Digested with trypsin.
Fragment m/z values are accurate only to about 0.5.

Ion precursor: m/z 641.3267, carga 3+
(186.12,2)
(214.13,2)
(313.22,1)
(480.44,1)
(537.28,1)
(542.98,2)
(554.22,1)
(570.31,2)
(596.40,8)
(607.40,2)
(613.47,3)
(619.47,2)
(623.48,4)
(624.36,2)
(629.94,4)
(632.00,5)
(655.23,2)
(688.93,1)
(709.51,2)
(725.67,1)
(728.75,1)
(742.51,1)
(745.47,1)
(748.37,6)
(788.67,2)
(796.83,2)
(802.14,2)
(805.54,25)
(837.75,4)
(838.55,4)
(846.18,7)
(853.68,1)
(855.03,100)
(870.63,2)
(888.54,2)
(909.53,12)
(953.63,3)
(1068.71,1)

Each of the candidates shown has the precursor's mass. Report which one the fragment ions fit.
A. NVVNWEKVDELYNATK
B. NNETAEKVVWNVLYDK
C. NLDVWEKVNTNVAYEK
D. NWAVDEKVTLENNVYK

Choose A, NVVNWEKVDELYNATK. In terms of matched b and y ions, the counts are 19 for A, 2 for B, 2 for C and 1 for D.

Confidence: confident
Identified fragments:
y14++ 855.03
y13++ 805.54
y14-H2O++ 846.18
y12++ 748.37
y8 953.63
b5 613.47
b7 870.63
b2 214.13
b10++ 607.40
y6 709.51
b15++ 888.54
b9++ 542.98